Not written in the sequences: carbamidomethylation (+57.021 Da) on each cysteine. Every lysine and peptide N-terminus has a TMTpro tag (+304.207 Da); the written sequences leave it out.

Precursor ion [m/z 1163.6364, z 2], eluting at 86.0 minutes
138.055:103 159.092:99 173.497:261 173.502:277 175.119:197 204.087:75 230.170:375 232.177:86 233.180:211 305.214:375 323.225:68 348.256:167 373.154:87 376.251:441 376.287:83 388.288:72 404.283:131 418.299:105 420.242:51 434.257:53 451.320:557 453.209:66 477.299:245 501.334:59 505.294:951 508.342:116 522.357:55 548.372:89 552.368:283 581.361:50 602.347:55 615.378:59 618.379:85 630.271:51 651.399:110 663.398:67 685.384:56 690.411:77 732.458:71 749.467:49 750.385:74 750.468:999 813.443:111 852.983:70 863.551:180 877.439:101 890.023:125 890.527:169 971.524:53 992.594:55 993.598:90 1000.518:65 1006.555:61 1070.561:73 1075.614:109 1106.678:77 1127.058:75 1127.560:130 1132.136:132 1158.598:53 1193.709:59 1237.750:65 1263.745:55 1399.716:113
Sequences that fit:
1. AEPM[Oxidation]QWASLELPTTK, probability 0.99
Mods: oxidation on M4
Mass error: +2.0 ppm
Share of listed intensity explained: 54%
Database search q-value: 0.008
Source protein: Cysteine and histidine-rich domain-containing protein 1 (Chordc1, D4A4T9)
Protein's organism: Rattus norvegicus
Matched peaks: 159.092 -> immonium W; 305.214 -> cleaved tag; 348.256 -> a1; 373.154 -> internal-PM[Oxidation]Q; 376.251 -> b1; 451.320 -> y1; 477.299 -> a2; 505.294 -> b2; 552.368 -> y2; 602.347 -> b3; 630.271 -> internal-PM[Oxidation]QWA; 685.384 -> b4-CH4SO; 732.458 -> y4-H2O; 750.468 -> y4; 813.443 -> b5-CH4SO; 863.551 -> y5; 877.439 -> b5; 992.594 -> y6; 1070.561 -> b7-CH4SO; 1263.745 -> y9; 1399.716 -> b10-CH4SO

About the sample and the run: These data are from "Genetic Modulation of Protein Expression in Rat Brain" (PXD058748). The sample derives from Rattus norvegicus. The sample: material: whole brain. The protease here was trypsin. Precursors were fragmented using HCD; instrument: Orbitrap Fusion.